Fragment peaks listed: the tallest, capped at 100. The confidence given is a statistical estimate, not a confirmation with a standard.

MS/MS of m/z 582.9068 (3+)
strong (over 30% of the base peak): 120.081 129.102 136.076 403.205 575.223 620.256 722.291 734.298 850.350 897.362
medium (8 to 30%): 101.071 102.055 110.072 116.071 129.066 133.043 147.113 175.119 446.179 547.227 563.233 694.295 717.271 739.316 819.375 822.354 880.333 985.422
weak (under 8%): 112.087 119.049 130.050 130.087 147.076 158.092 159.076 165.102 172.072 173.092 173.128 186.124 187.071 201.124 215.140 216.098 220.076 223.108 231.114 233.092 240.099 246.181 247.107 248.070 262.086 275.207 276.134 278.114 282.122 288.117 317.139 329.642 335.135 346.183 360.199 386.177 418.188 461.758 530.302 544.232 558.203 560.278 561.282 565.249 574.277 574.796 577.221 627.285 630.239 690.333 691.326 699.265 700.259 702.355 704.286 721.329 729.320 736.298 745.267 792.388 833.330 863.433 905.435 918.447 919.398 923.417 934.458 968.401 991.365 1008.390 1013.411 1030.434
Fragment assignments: immonium Q at 101.071; immonium E at 102.055; immonium R-NH3 at 112.087; immonium F at 120.081; immonium C(cam) at 133.043; immonium Y at 136.076; y1-NH3 at 158.092; internal NG at 172.072; y1 at 175.119; internal FQ at 276.134; internal YN at 278.114; y5^2+ at 282.122; b4^2+ at 288.117; b2 at 317.139; internal YNG at 335.135; y3 at 346.183; y4-NH3 at 386.177; y4 at 403.205; a3 at 418.188; b3 at 446.179; a4 at 547.227; b4-NH3 at 558.203; y5 at 563.233; b4 at 575.223; y6 at 620.256; a5 at 694.295; b5-H2O at 704.286; y7-NH3 at 717.271; b5 at 722.291; y7 at 734.298; a6 at 822.354; b6-NH3 at 833.330; b6 at 850.350; y8-NH3 at 880.333; y8 at 897.362; a7 at 985.422; y9-NH3 at 1008.390; b7 at 1013.411
Proposed peptide: RC(cam)EEFQYNGC(cam)GGNR (0.99)
Modified residues: carbamidomethylation on C2 and carbamidomethylation on C10
Formula: C69H103N25O25S2
Calculated monoisotopic mass: 1745.6998 Da
Precursor mass error: -0.7 ppm
From protein: BPTI/Kunitz inhibitor domain-containing protein (DPMN_086696, A0A9D4QVF3)
Measured neutral mass: 1745.699 Da
Peptide ends: one end was not made by the enzyme
Stretches of unproven order: R1-C2, G12-N13

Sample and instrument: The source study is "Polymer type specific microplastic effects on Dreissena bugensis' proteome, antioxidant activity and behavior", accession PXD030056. The sample was sourced from Dreissena rostriformis bugensis. Digestion: trypsin. These spectra were measured on Q Exactive HF-X.